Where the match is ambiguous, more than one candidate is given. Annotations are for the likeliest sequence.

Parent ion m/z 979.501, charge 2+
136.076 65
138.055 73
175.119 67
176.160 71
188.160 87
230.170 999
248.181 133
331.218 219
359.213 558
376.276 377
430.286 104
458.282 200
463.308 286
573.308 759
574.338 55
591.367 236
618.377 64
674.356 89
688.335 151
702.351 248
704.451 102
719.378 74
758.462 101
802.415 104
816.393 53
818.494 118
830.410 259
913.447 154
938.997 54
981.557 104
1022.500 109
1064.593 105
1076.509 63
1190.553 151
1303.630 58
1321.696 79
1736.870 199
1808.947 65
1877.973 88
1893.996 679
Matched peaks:
- y1, 376.28
- y2, 463.31
- y3, 591.37
- y4, 704.45
- y5, 818.49
- y6, 981.56
- b1, 359.21
- b2, 458.28
- b3, 573.31
- b4, 702.35
- b5, 830.41
- y3-NH3, 574.34
- y7-CH4SO, 1064.59
- y9-CH4SO, 1321.70
- b6-CH4SO, 913.45
- b7-CH4SO, 1076.51
- b8-CH4SO, 1190.55
- b9-CH4SO, 1303.63
- a1, 331.22
- a2, 430.29
- a4, 674.36
- a5, 802.42
- Y immonium, 136.08
- tag ion, 230.17
Best candidate: (+229.16)-EVDEQM(+15.99)YNIQSK(+229.16) - very high, 99%
Calculated mass: 1956.9868 Da | Share of listed intensity explained: 73% | Bond coverage: 11 of 11 | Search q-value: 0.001

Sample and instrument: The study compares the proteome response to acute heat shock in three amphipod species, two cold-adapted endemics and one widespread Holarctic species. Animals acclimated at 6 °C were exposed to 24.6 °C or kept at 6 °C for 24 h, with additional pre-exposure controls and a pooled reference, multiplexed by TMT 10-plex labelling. Digest: trypsin. The experiment used Q Exactive as its mass spectrometer. The software merged each recognised isotope cluster into one peak at charge 1.